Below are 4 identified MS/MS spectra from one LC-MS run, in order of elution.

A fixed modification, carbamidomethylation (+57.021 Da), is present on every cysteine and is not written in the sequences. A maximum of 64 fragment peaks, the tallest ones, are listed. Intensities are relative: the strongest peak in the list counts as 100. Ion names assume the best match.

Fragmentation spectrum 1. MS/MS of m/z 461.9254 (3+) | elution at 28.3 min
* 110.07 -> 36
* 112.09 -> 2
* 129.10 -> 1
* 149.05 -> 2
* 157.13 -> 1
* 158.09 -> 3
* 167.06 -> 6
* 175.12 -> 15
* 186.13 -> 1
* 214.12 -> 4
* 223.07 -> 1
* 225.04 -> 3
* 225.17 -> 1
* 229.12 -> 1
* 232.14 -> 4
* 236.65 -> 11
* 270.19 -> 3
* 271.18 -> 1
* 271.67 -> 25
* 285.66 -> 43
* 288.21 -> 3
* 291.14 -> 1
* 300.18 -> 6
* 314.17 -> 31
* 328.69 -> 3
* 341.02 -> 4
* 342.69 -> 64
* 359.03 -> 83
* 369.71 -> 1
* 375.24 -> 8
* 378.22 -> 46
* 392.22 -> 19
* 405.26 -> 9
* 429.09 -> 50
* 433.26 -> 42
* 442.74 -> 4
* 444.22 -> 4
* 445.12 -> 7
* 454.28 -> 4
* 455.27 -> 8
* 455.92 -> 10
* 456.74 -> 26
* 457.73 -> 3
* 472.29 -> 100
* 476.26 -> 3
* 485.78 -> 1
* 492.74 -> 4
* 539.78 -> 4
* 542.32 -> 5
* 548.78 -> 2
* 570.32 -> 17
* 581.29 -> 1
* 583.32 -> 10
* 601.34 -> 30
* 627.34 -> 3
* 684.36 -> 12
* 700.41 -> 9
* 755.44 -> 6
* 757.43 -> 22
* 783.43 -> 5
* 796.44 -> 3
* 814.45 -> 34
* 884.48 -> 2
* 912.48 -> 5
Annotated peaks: 110.07 (imm(H)), 112.09 (imm(R-NH3)), 158.09 (y1-NH3), 175.12 (y1), 214.12 (internal GGV), 229.12 (internal VE), 236.65 (y4++), 270.19 (b2), 271.18 (y2-NH3), 285.66 (b4++), 288.21 (y2), 314.17 (b5++), 342.69 (b6++), 375.24 (y3), 392.22 (b7++), 405.26 (a3), 433.26 (b3), 454.28 (y4-H2O), 455.27 (y4-NH3), 455.92 (precursor-H2O+++), 456.74 (b8++), 472.29 (y4), 476.26 (y9++), 539.78 (b10-H2O++), 542.32 (a4), 548.78 (b10++), 570.32 (b4), 583.32 (y5-H2O), 601.34 (y5), 627.34 (b5), 684.36 (b6), 700.41 (y6), 755.44 (a7), 757.43 (y7), 783.43 (b7), 796.44 (y8-H2O), 814.45 (y8), 884.48 (a8), 912.48 (b8)
Top hit: RIYHGGVEPSLR
Confidence: secure
Formula: C61H98N20O17; Precursor mass error: +9.0 ppm; Explained intensity: 70%; Source protein: TBC1 domain family member 25 (TBC1D25, Q3MII6)

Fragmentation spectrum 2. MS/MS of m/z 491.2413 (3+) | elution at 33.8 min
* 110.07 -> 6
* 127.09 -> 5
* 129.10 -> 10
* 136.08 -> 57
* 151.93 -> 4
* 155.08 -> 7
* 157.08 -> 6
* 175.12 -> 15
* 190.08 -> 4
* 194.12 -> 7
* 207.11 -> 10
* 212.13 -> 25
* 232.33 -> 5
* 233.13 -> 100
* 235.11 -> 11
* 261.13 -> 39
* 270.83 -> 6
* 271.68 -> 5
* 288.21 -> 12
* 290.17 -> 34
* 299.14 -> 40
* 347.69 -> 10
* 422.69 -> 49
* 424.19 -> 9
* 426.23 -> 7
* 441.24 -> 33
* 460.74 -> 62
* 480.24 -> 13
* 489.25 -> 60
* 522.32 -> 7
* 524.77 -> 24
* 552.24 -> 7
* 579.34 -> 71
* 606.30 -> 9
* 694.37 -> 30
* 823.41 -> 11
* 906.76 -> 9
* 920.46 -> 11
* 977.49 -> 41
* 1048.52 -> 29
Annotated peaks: 110.07 (imm(H)), 127.09 (internal GP-CO), 136.08 (imm(Y)), 155.08 (internal GP), 175.12 (y1), 207.11 (internal YA-CO), 233.13 (a2), 235.11 (internal YA), 261.13 (b2), 288.21 (y2), 290.17 (y5++), 347.69 (y6++), 424.19 (b3), 460.74 (y8++), 480.24 (y9-H2O++), 489.25 (y9++), 522.32 (y4), 524.77 (y10++), 552.24 (b5), 579.34 (y5), 606.30 (y11++), 694.37 (y6), 823.41 (y7), 920.46 (y8), 977.49 (y9), 1048.52 (y10)
Top hit: PYYAGPEDGPHLR
Confidence: secure
Formula: C67H94N18O20; Precursor mass error: +8.7 ppm; Explained intensity: 77%; Source protein: TBC1 domain family member 25 (TBC1D25, Q3MII6)

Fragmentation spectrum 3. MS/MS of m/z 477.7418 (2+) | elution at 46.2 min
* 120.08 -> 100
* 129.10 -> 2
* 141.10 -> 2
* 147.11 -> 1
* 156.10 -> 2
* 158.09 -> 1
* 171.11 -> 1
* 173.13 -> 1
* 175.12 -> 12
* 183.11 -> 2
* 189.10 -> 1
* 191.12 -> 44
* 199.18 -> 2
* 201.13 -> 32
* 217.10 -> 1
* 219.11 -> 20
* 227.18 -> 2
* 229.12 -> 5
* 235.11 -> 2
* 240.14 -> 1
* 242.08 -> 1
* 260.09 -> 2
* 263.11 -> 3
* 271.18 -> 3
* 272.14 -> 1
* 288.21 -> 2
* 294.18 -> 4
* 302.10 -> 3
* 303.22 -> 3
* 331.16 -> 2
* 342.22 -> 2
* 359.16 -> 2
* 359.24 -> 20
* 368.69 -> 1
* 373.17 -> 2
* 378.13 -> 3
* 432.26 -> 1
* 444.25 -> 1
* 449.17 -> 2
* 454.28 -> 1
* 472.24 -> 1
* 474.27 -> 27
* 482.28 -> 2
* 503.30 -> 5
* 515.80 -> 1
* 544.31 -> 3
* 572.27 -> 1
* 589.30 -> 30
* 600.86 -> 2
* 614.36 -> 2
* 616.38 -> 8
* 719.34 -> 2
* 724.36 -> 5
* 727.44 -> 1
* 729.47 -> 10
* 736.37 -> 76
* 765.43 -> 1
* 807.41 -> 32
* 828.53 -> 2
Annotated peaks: 120.08 (imm(F)), 158.09 (y1-NH3), 175.12 (y1), 191.12 (a2), 219.11 (b2), 263.11 (internal FD), 271.18 (y2-NH3), 288.21 (y2), 302.10 (internal DDA), 342.22 (y3-NH3), 359.24 (y3), 368.69 (y6++), 378.13 (internal FDD), 449.17 (internal AFDD), 474.27 (y4), 572.27 (y5-NH3), 589.30 (y5), 719.34 (y6-NH3), 736.37 (y6), 807.41 (y7)
Top hit: FAFDDALR
Confidence: secure
Formula: C44H63N11O13; Precursor mass error: +8.8 ppm; Explained intensity: 75%; Source protein: TBC1 domain family member 25 (TBC1D25, Q3MII6)

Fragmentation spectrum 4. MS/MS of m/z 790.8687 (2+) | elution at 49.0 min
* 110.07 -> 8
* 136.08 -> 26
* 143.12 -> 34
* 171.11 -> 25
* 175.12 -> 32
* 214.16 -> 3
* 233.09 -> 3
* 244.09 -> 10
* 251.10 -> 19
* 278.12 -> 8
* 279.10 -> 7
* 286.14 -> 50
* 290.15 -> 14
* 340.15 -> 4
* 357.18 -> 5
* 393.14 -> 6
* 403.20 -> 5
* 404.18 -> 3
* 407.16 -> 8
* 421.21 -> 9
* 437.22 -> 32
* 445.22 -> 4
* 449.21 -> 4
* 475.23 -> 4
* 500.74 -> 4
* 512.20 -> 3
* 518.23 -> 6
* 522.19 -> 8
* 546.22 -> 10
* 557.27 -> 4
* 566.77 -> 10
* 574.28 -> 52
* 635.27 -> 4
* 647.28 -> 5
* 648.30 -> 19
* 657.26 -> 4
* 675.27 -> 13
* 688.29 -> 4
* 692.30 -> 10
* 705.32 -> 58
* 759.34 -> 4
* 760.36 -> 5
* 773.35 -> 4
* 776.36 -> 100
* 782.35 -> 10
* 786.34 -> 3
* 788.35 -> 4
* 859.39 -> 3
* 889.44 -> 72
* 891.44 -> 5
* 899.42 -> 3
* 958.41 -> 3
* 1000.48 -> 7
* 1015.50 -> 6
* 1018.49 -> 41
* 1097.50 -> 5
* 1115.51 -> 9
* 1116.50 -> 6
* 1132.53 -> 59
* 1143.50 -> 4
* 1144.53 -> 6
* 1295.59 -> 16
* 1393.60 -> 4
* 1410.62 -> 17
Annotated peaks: 110.07 (imm(H)), 136.08 (imm(Y)), 143.12 (a2), 171.11 (b2), 175.12 (y1), 244.09 (internal NE), 251.10 (internal DY-CO), 278.12 (internal YN), 279.10 (internal DY), 286.14 (b3), 290.15 (y2), 340.15 (internal AMH), 357.18 (internal NEL), 393.14 (internal DYN), 407.16 (internal YNE), 421.21 (a4), 437.22 (y3), 445.22 (y7++), 449.21 (b4), 500.74 (y8-H2O++), 522.19 (internal DYNE), 546.22 (b5-NH3), 566.77 (y9++), 574.28 (y4), 648.30 (y10++), 675.27 (b6-NH3), 688.29 (y5-NH3), 692.30 (b6), 705.32 (y5), 776.36 (y6), 782.35 (precursor-NH3++), 788.35 (b7-NH3), 859.39 (b8-NH3), 889.44 (y7), 1000.48 (y8-H2O), 1018.49 (y8), 1115.51 (y9-NH3), 1132.53 (y9), 1144.53 (b10), 1295.59 (y10), 1393.60 (y11-NH3), 1410.62 (y11)
Top hit: GLDYNELAMHFDR
Confidence: secure
Formula: C69H101N19O22S; Precursor mass error: +8.8 ppm; Explained intensity: 90%; Source protein: TBC1 domain family member 25 (TBC1D25, Q3MII6)

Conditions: Sample source (organism): Homo sapiens. Fragmentation method: HCD.